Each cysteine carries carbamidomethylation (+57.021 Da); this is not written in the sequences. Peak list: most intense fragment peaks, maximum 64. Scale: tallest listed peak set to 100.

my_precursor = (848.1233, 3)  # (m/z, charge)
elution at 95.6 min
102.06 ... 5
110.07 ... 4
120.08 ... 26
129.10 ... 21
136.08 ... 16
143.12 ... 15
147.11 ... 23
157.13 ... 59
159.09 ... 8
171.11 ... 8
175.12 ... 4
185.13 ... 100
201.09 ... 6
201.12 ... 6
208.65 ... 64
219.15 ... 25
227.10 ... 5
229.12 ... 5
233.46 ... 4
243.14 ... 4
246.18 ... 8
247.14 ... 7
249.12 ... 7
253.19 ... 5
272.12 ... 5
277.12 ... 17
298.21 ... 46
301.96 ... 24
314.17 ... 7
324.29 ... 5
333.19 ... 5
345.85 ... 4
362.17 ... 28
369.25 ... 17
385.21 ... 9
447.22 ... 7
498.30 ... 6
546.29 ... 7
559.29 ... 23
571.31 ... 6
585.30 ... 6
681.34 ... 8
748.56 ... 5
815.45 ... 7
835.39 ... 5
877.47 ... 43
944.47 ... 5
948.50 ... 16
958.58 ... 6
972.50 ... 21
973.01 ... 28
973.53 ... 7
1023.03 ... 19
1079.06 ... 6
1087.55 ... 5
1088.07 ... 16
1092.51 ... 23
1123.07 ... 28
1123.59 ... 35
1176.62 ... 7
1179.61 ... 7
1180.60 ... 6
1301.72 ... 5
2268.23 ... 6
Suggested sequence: AIIAETGEEVEVDEVKVDTVVAVK
Posterior probability: 90%
Formula: C111H188N26O41
Theoretical neutral mass: 2541.3425 Da
Mass error: +2.2 ppm
Intensity explained: 43%
Order taken from the database: A1-I2, G7-V12, D13-V15, K16-A22
Ions assigned:
mz,ion
102.06,imm E
129.10,y1-H2O+
147.11,y1+
157.13,a2+
185.13,b2+
246.18,y2+
298.21,b3+
314.17,internal IAE
369.25,b4+
498.30,b5+
958.58,y9+
972.50,y18++
973.01,y18++ M+1
1023.03,y19++
1079.06,y20-NH3++
1087.55,y20++
1123.07,y21++
1179.61,y22++
1301.72,y12+

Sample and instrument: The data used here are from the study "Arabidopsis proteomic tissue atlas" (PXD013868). Biological source: Arabidopsis thaliana. Experimental condition: strain: Columbia-0; genotype: wild type. Cleaved with trypsin. The measurements used Q Exactive HF as the mass spectrometer and HCD for fragmentation.